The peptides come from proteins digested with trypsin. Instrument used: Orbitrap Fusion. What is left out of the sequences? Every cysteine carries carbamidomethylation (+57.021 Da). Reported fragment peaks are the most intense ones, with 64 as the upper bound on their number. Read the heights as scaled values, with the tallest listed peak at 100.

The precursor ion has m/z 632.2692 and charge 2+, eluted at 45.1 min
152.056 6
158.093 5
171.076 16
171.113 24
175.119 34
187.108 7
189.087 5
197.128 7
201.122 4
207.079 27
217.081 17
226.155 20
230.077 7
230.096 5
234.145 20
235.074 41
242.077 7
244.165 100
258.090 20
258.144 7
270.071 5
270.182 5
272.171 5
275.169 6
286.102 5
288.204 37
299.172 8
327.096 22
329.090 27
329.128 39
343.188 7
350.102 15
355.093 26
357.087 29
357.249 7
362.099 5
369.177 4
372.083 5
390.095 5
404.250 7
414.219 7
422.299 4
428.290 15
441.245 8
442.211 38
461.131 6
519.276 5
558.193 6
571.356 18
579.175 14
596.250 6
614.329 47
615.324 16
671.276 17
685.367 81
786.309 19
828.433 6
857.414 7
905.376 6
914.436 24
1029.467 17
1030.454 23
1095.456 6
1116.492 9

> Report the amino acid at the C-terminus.
Residue: lysine (K).

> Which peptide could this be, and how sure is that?
M(+15.99)SDGGDPCALPK - very high

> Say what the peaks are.
b2-CH4SO (171.076), a2 (207.079), y2-H2O (226.155), int(DGG) (230.077), b2 (235.074), y2 (244.165), b3-CH4SO (286.102), int(PCA) (329.128), y6++ (343.188), b3 (350.102), y3 (357.249), y4 (428.290), int(PCAL) (442.211), b6 (579.175), y6 (685.367), y8 (857.414), y9 (914.436), y10 (1029.467), y11 (1116.492)

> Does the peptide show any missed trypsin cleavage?
Zero missed sites.

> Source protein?
Metallopeptidase, family M24 (SPO2857, Q5LPJ1, Ruegeria pomeroyi), residues 291 to 302.

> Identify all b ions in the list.
b2, b3 and b6.